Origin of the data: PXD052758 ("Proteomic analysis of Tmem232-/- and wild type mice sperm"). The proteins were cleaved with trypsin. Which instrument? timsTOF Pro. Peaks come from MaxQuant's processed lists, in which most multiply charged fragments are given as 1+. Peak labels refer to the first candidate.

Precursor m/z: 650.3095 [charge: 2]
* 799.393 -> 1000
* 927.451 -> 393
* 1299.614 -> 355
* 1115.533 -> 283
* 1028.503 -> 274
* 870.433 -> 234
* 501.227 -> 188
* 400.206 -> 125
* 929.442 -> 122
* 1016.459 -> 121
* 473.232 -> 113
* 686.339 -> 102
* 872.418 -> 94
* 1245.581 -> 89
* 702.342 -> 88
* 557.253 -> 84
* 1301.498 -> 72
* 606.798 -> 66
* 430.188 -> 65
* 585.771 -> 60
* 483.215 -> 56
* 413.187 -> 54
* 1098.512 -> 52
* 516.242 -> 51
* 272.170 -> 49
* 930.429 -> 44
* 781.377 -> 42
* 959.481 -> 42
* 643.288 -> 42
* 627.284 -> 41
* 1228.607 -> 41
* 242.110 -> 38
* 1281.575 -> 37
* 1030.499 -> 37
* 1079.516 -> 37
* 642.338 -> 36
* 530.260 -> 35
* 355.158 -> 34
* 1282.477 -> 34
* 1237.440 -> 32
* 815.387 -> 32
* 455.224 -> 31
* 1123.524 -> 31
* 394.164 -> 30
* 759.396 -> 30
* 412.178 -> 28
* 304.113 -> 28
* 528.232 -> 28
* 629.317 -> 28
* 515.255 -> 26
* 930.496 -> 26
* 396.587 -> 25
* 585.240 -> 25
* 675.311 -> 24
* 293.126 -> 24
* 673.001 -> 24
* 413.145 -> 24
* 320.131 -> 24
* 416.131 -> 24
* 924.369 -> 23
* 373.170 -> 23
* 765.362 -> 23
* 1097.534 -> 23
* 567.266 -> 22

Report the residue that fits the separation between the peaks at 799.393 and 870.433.
Gap of 71.040 observed, consistent with residue mass 71.037 for alanine (A).

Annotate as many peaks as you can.
272.170 y2 | 355.158 b4-H2O | 373.170 b4 | 400.206 y7++ | 412.178 b5-H2O | 430.188 b5 | 455.224 y9-H2O++ | 473.232 a6 | 483.215 b6-H2O | 501.227 b6 | 516.242 y4 | 528.232 internal-PSVDE | 606.798 y12++ | 702.342 y6 | 781.377 y7-H2O | 799.393 y7 | 870.433 y8 | 927.451 y9 | 1028.503 y10 | 1097.534 y11-H2O | 1098.512 y11-NH3 | 1115.533 y11 | 1299.614 p

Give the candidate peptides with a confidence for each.
1. SPSTGAPSVDEPR [99%]

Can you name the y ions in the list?
y2, y4, y6, y7, y8, y9, y10, y11 and y12.

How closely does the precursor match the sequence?
From the calculated m/z, 650.3124, an error of -4.5 ppm follows.